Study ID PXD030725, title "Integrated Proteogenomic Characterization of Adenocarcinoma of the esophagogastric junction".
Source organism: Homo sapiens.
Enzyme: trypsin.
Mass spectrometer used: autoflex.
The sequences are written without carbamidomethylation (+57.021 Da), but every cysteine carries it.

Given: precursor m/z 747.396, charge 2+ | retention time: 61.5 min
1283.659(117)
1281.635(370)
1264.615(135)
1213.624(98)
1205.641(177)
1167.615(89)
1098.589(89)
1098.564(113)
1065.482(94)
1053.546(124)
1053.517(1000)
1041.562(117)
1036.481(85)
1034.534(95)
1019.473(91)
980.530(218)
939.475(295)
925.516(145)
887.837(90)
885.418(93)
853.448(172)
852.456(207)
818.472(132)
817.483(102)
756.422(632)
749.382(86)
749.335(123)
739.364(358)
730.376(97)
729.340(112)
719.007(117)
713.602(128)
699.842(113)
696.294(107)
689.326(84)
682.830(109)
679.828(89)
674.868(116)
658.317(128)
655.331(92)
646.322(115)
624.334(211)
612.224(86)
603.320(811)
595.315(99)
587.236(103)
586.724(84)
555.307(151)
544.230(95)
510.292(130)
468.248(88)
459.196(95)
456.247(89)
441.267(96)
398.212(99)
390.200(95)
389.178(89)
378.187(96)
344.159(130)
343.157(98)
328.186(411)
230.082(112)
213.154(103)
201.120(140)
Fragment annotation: 328.186 is b3+, 441.267 is b4+, 456.247 is LDIN internal, 510.292 is y4+, 555.307 is b5+, 624.334 is y5+, 739.364 is y6+, 852.456 is y7+, 939.475 is y8+, 1036.481 is y9-NH3+, 1053.517 is y9+, 1264.615 is y11-NH3+, 1281.635 is y11+
Best candidate: VLDINSIDNLYSK
P(correct): 99%
Chemical formula: C66H108N16O23
Theoretical neutral mass: 1492.7773 Da
Share of listed intensity explained: 34%
Backbone bonds with an ion: 8 of 12
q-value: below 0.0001
From protein: Interferon-induced protein 44-like (IFI44L, Q53G44)
Position in protein: 322-334
Precursor neutral mass: 1492.777 Da
Cleavage: one end was not made by the enzyme